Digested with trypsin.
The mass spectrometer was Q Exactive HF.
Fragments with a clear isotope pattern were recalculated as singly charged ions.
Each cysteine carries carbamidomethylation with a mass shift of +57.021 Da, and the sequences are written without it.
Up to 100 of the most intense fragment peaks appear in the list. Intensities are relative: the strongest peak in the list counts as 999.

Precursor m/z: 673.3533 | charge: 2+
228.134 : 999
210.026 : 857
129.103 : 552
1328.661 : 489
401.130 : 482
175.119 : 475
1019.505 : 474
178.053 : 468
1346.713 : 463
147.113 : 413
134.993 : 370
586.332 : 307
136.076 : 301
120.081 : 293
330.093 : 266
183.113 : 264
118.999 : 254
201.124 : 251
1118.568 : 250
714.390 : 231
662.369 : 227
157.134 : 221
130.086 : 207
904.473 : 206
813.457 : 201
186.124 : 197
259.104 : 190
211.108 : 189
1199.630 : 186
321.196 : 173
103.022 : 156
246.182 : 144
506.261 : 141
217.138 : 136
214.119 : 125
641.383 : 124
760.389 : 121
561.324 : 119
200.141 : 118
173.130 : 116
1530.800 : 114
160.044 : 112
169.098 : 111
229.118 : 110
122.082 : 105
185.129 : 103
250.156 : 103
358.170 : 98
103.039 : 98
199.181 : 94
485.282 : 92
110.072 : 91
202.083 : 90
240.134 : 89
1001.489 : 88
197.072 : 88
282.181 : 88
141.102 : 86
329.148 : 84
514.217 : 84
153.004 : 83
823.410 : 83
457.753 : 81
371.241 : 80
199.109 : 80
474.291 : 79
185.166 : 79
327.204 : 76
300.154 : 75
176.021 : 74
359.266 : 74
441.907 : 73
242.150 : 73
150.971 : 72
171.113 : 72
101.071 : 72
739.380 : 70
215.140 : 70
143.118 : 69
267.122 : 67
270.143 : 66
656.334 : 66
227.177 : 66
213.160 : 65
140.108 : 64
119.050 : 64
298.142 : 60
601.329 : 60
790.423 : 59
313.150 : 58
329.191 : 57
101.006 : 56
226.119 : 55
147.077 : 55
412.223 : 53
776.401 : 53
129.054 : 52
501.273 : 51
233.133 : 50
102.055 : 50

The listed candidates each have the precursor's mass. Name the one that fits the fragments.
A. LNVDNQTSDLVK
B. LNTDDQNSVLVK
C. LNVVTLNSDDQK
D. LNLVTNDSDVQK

Answer A: LNVDNQTSDLVK. Matching the b and y ions to the spectrum gives 12 for A, 5 for B, 5 for C and 3 for D.

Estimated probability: 0.99
Interpreted peaks: b_2 228.134 | y_1-H2O 129.103 | y_9 1019.505 | y_1 147.113 | y_10 1118.568 | y_6 662.369 | y_1-NH3 130.086 | y_8 904.473 | b_2-NH3 211.108 | y_2 246.182 | y_5 561.324 | a_2 200.141 | y_9-H2O 1001.489 | internal NVD 329.148 | y_4 474.291 | b_3 327.204 | y_3 359.266 | imm Q 101.071 | y_7 790.423